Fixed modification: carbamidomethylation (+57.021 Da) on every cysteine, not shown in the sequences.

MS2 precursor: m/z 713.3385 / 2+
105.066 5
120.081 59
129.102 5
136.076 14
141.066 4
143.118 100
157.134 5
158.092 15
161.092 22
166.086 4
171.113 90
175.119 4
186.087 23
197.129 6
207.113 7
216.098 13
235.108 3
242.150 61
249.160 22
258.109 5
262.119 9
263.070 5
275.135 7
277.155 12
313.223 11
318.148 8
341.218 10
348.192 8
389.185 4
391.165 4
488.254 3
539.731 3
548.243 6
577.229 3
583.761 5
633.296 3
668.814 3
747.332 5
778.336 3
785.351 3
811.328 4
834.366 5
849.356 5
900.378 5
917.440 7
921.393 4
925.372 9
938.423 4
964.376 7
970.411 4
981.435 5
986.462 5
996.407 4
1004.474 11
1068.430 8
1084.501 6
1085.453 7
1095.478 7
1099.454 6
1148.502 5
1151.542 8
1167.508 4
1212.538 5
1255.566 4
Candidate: AVAVM(+15.99)DKADSFNAA (99%)
Precursor error: +1.3 ppm
Share of listed intensity explained: 71%
Cleavages seen: 9 of 13
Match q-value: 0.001
Protein's organism: Acetivibrio thermocellus
Neutral mass: 1424.662 Da
Cleavage: one end was not made by the enzyme
Order not shown by the fragments: A1-V2, D6-D9
Fragment assignments: 120.081 Imm-F, 143.118 a2, 158.092 int. NA-CO, 161.092 y2, 171.113 b2, 186.087 int. NA, 207.113 int. SF-CO, 235.108 int. SF, 242.150 b3, 258.109 y3-NH3, 262.119 int. FN, 263.070 int. M(+15.99)D, 275.135 y3, 313.223 a4, 318.148 int. AVM(+15.99), 341.218 b4, 391.165 int. M(+15.99)DK, 488.254 b5, 583.761 y11-H2O++, 633.296 b12++, 668.814 b13++, 917.440 b9, 921.393 y9-NH3, 938.423 y9, 986.462 b10-H2O, 1004.474 b10, 1068.430 y10-NH3, 1085.453 y10, 1151.542 b11, 1167.508 y11-NH3, 1255.566 y12

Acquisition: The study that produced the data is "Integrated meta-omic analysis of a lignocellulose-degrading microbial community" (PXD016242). Proteolysis was carried out with trypsin. Measured on Q Exactive (HCD).